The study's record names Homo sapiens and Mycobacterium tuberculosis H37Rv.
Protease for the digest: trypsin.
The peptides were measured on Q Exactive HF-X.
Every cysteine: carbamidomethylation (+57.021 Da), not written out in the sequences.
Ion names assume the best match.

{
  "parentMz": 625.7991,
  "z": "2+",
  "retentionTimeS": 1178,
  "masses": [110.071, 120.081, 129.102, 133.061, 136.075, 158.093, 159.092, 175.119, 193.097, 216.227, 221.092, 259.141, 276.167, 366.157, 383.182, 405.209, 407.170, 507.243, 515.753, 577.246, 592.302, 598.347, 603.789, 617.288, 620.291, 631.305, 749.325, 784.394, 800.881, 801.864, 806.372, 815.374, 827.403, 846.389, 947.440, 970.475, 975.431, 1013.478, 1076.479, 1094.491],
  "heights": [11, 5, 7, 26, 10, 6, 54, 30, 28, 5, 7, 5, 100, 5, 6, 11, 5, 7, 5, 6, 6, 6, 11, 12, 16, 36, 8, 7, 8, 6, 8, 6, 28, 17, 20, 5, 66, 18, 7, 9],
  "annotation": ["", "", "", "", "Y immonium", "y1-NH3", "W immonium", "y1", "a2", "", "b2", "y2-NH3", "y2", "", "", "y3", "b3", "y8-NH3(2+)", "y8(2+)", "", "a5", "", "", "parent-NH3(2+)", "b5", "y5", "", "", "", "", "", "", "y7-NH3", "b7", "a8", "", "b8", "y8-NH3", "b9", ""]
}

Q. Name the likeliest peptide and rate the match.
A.
* GYWGRPEETR | 0.99